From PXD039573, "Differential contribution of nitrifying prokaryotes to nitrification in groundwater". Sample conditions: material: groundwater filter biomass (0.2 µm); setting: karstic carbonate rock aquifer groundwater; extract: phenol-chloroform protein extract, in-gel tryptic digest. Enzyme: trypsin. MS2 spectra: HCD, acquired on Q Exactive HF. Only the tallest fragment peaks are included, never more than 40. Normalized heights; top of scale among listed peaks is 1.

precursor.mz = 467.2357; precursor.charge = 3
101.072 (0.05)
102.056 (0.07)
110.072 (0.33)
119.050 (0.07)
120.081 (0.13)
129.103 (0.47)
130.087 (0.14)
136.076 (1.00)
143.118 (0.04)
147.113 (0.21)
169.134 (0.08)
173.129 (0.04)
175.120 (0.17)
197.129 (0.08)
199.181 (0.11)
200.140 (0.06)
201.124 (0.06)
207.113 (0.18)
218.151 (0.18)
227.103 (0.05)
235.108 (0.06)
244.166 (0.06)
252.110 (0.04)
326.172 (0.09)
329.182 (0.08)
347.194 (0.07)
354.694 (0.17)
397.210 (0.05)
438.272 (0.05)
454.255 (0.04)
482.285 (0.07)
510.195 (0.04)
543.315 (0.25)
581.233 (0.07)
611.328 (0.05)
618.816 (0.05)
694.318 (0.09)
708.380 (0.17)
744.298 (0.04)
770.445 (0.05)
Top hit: YAEEHNIPVEAK
Probability correct: 99%
Modified residues: none | Formula: C62H94N16O21 | Theoretical neutral mass: 1398.6779 Da | Precursor error: +5.2 ppm | Intensity explained: 73% | Backbone bonds with an ion: 9 of 11 | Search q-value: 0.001 | Observed mass: 1398.685 Da | Residues the ladder does not order: P8-V9
Marked peaks:
imm(E): 102.056
imm(H): 110.072
y1-H2O: 129.103
y1-NH3: 130.087
imm(Y): 136.076
y1: 147.113
PV-CO internal: 169.134
PV internal: 197.129
y2-H2O: 200.140
y2-NH3: 201.124
a2: 207.113
y2: 218.151
b2: 235.108
HN internal: 252.110
PVE internal: 326.172
y3-H2O: 329.182
y3: 347.194
PVEA internal: 397.210
y8++: 454.255
EEHN internal: 510.195
y5: 543.315
y11++: 618.816
b6: 744.298
y7: 770.445